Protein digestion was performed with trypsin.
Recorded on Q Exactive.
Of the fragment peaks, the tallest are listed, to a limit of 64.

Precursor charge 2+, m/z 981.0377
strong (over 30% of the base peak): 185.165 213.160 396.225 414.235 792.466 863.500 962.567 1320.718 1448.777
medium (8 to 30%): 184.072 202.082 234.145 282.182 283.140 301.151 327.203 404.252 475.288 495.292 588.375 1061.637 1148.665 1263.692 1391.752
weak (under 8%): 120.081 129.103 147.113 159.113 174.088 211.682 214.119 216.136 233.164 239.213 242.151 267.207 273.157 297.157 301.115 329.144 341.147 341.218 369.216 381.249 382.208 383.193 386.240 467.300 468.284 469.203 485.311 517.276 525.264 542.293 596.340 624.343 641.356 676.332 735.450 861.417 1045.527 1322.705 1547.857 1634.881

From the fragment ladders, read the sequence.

The precursor's neutral mass is 1960.061 Da, given m/z 981.0377 and charge 2+.

y series read C-terminus first; origin at water plus a proton (19.018):
y1 147.113: +128.095 = K
y2 234.145: +87.032 = S
y4 404.252: +170.107 = tentatively A + V, or G + L/I, order unknown
y5 475.288: +71.036 = A
y6 588.375: +113.087 = L/I
y7 735.450: +147.075 = F
y8 792.466: +57.016 = G
y9 863.500: +71.034 = A
y10 962.567: +99.067 = V
y11 1061.637: +99.070 = V
y12 1148.665: +87.028 = S
y13 1263.692: +115.027 = D
y14 1320.718: +57.026 = G
y15 1391.752: +71.034 = A
y16 1448.777: +57.025 = G
y17 1547.857: +99.080 = V
y18 1634.881: +87.024 = S
Gap from the last y ion to MH+: 326.19 = a stretch of undetermined residues

b series | from N-terminus | start H+ (1.007):
b2 213.160: +212.153 = tentatively L/I + V, order unknown
b3 327.203: +114.043 = N
b4 414.235: +87.032 = S
b ion 641.356: +227.121 = tentatively A + R, or L/I + N, or Q + V, order unknown

These steps get as far as (212.153 Da)NSVGAGDSVVAGFLA(170.107 Da)SK, leaving the gaps open. Mass does not tell L from I, so L stands for either.

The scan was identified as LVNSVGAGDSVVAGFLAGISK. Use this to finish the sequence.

- LV: calculated 212.152, observed 212.153
- GI: calculated 170.106, observed 170.107
Peptide mass: 1960.063 Da (calculated).

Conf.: very strong
Explained peaks:
* 120.08 = immonium F
* 129.10 = y1-18
* 147.11 = y1
* 174.09 = NS-28 internal
* 184.07 = NS-18 internal
* 185.17 = a2
* 202.08 = NS internal
* 213.16 = b2
* 214.12 = VN internal
* 216.14 = y2-18
* 234.15 = y2
* 242.15 = LAG internal
* 283.14 = VNS-18 internal
* 301.12 = GAGD internal
* 301.15 = VNS internal
* 327.20 = b3
* 386.24 = y4-18
* 396.23 = b4-18
* 404.25 = y4
* 414.24 = b4
* 475.29 = y5
* 495.29 = b5-18
* 588.38 = y6
* 624.34 = b7-17
* 641.36 = b7
* 735.45 = y7
* 792.47 = y8
* 863.50 = y9
* 962.57 = y10
* 1061.64 = y11
* 1148.67 = y12
* 1263.69 = y13
* 1320.72 = y14
* 1391.75 = y15
* 1448.78 = y16
* 1547.86 = y17
* 1634.88 = y18